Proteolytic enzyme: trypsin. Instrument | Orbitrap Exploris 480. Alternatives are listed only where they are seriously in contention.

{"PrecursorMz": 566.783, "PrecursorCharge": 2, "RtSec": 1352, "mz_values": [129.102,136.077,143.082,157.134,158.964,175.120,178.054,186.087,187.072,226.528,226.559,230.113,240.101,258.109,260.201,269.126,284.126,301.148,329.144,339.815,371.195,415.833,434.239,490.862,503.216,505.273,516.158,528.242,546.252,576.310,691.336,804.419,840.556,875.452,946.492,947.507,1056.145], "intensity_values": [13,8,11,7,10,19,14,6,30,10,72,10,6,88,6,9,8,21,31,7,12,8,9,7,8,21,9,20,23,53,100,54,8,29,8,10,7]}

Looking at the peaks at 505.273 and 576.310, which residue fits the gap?
With a residue mass of 71.037, alanine (A) matches the gap of 71.037.

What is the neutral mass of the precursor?
Take the m/z, subtract 1.00728, multiply what remains by 2, and you get 1131.551 Da.

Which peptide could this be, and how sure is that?
ADAALDAASTAR (confidence 99%)

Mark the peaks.
ion	m/z
y1 +R	175.120
y4 +STA	434.239
y5 +A	505.273
y6 +A	576.310
y7 +D	691.336
y8 +L	804.419
y9 +A	875.452
y10 +A	946.492
b2 +AD	187.072
b3 +A	258.109
b4 +A	329.144
b3-H2O	240.101
a3	230.113
a4	301.148
AA internal	143.082
DAAL internal	371.195

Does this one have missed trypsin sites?
No, none.

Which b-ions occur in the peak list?
b2, b3 and b4.

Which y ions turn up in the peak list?
y1, y4, y5, y6, y7, y8, y9 and y10.

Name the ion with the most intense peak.
Peak at m/z 691.336, assigned y7: the last 7 residues (DAASTAR), charge 1+.